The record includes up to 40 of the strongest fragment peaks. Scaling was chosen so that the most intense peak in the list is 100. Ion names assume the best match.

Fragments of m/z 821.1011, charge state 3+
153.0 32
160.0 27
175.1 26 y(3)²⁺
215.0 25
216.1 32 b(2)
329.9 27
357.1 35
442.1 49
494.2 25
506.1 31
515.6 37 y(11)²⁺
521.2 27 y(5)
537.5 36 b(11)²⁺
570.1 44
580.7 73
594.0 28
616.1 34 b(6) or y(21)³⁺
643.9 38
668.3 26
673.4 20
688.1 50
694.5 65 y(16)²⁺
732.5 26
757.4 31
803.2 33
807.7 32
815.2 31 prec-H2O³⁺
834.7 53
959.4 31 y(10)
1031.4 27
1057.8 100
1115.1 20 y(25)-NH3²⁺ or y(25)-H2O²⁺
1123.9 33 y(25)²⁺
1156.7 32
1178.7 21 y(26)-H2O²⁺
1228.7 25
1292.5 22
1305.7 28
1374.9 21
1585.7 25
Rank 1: SKIESAANTTAAAGSAAAPAKAATTTK
Probability: 90%
Also possible: none
PTMs: none
Elemental formula: C102H177N31O39
Backbone bonds with an ion: 6 of 26
Source protein: Hypothetical lipoprotein (H16_B2304, Q0JYT8)
Species: Cupriavidus necator
Residues whose order the peaks leave open: S1-K2, I3-A11, A12-A16, A18-A22, A23-T24, T25-K27

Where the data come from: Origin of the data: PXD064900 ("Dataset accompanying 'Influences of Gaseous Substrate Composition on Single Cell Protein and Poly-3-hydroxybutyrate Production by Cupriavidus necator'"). Origin (species): Cupriavidus necator H16. Experimental condition: strain: H16 (ATCC 17699); material: cell pellet; medium: defined minimal medium DSM 55 modified. The peptides come from proteins digested with trypsin. Data were collected on Orbitrap Fusion Lumos. MS2 resolution: low (0.5 m/z tolerance).